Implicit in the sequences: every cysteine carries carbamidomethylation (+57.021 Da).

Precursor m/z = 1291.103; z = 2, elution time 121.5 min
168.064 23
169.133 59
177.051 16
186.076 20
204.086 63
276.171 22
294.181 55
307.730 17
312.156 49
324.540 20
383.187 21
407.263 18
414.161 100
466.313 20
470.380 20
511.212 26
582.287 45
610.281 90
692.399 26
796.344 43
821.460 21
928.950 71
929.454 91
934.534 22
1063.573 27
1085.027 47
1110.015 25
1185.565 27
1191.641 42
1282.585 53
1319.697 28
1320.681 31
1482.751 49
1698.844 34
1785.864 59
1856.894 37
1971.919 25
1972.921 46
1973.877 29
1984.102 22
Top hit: [Gln->pyro-Glu]-QTSGGPVDASSEYQQELERELFK
Match confidence: 0.99
Runners-up: none
Mods: cyclisation to pyroglutamate on the N-terminus
Matched intensity: 70%
Bonds covered: 15 of 22
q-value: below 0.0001
Species: Homo sapiens
Measured neutral mass: 2580.191 Da
Order not shown by the fragments: Q1-G5, S11-E12, R19-E20, F22-K23
Peaks accounted for: y2-H2O at 276.171; y2 at 294.181; internal-PVD at 312.156; y3 at 407.263; b5 at 414.161; b6 at 511.212; a7 at 582.287; b7 at 610.281; y5 at 692.399; b9 at 796.344; y6 at 821.460; y15 2+ at 928.950; y15 2+ 13C at 929.454; y7 at 934.534; y8 at 1063.573; y9 at 1191.641; precursor-NH3 2+ at 1282.585; y10 at 1319.697; y11 at 1482.751; y13 at 1698.844; y14 at 1785.864; y15 at 1856.894; y16 at 1971.919; y16 13C at 1972.921

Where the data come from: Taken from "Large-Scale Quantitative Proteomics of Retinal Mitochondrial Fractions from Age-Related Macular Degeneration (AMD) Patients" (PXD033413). The sample analysed here came from Homo sapiens. Experimental condition: material: retinal pigment epithelium, organelle-enriched fraction; clinical group: early AMD (Minnesota Grading System stage 2). Proteolysis was carried out with trypsin. MS used: Orbitrap Fusion Lumos.